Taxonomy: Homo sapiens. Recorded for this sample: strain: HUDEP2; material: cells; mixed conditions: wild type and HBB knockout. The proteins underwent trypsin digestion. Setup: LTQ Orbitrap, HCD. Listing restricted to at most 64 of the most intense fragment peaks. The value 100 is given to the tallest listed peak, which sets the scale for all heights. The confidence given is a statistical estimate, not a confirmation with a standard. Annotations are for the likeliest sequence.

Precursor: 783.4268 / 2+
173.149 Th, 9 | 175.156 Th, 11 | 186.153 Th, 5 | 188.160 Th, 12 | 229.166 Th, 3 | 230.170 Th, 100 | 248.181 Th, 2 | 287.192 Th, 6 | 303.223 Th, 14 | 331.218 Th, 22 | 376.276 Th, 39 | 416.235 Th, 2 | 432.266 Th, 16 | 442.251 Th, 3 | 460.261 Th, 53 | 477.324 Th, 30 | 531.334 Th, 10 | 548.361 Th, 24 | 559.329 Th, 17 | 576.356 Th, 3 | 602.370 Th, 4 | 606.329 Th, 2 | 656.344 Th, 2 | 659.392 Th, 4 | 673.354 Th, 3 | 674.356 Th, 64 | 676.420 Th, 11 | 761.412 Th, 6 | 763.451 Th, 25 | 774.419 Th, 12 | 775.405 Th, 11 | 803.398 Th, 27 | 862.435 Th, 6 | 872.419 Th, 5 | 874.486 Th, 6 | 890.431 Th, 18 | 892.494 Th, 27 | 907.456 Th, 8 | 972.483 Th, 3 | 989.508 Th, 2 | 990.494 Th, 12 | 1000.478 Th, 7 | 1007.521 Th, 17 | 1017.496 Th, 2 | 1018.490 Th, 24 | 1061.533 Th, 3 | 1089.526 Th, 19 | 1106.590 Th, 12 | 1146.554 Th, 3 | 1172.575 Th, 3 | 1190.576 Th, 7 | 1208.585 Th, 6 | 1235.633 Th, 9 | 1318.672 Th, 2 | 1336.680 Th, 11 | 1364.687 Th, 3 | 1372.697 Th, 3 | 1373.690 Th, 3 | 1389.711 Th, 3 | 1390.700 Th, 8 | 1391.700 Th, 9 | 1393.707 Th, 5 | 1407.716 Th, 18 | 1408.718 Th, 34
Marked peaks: 376.28 = y1 | 477.32 = y2 | 548.36 = y3 | 676.42 = y4 | 763.45 = y5 | 892.49 = y6 | 1007.52 = y7 | 1106.59 = y8 | 1235.63 = y9 | 331.22 = b1 | 460.26 = b2 | 559.33 = b3 | 674.36 = b4 | 803.40 = b5 | 890.43 = b6 | 1018.49 = b7 | 1089.53 = b8 | 1190.58 = b9 | 659.39 = y4-17 | 874.49 = y6-18 | 989.51 = y7-18 | 990.49 = y7-17 | 442.25 = b2-18 | 656.34 = b4-18 | 872.42 = b6-18 | 1000.48 = b7-18 | 303.22 = a1 | 432.27 = a2 | 531.33 = a3 | 775.41 = a5 | 862.44 = a6 | 1061.53 = a8 | 774.42 = precursor-18(2+) | 230.17 = tag ion
Match: (tmt)-TEVDESQATK(tmt)
Probability correct: 0.99
Matched intensity: 77%; Bonds covered: 9 of 9; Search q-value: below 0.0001; Source protein: Disks large-associated protein 5 (DLGAP5, Q15398); Residues: 348-357; Protein's organism: Homo sapiens; Residues whose order the peaks leave open: none